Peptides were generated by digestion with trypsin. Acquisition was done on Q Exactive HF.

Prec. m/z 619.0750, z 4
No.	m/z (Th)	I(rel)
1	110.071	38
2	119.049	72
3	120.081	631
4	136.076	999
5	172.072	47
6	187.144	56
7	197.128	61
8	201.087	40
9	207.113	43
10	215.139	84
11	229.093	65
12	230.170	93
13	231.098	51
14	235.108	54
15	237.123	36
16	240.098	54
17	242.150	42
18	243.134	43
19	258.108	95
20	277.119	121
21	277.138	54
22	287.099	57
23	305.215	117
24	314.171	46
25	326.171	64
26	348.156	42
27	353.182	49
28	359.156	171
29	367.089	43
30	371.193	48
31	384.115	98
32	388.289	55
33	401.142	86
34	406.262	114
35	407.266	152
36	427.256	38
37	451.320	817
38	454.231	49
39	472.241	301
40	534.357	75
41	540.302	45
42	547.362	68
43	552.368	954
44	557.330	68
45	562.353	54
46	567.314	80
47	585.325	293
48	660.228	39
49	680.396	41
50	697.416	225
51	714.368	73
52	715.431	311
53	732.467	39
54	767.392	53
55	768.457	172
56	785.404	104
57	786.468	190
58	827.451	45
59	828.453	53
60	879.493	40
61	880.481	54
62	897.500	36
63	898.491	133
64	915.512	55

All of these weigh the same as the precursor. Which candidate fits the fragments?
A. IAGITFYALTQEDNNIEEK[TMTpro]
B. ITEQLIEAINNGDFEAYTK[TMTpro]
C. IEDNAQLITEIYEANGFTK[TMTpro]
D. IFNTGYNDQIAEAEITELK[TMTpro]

B, ITEQLIEAINNGDFEAYTK[TMTpro].

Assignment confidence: near certain, 99%
Interpreted peaks:
m/z 451.320: y1
m/z 552.368: y2
m/z 715.431: y3
m/z 786.468: y4
m/z 915.512: y5
m/z 215.139: b2
m/z 472.241: b4
m/z 585.325: b5
m/z 827.451: b7
m/z 898.491: b8
m/z 534.357: y2-H2O
m/z 697.416: y3-H2O
m/z 768.457: y4-H2O
m/z 897.500: y5-H2O
m/z 197.128: b2-H2O
m/z 326.171: b3-H2O
m/z 454.231: b4-H2O
m/z 567.314: b5-H2O
m/z 680.396: b6-H2O
m/z 880.481: b8-H2O
m/z 187.144: a2
m/z 557.330: a5
m/z 172.072: internal NG
m/z 201.087: internal EA
m/z 207.113: internal AY-CO
m/z 229.093: internal NN
m/z 231.098: internal TE
m/z 235.108: internal AY
m/z 240.098: internal EQ-H2O
m/z 242.150: internal QL
m/z 243.134: internal IE
m/z 258.108: internal EQ
m/z 277.119: internal FE
m/z 287.099: internal NGD
m/z 314.171: internal IEA
m/z 348.156: internal FEA
m/z 353.182: internal EQL-H2O
m/z 359.156: internal TEQ
m/z 371.193: internal EQL
m/z 401.142: internal NNGD
m/z 427.256: internal LIEA
m/z 120.081: imm. F
m/z 136.076: imm. Y
m/z 305.215: intact tag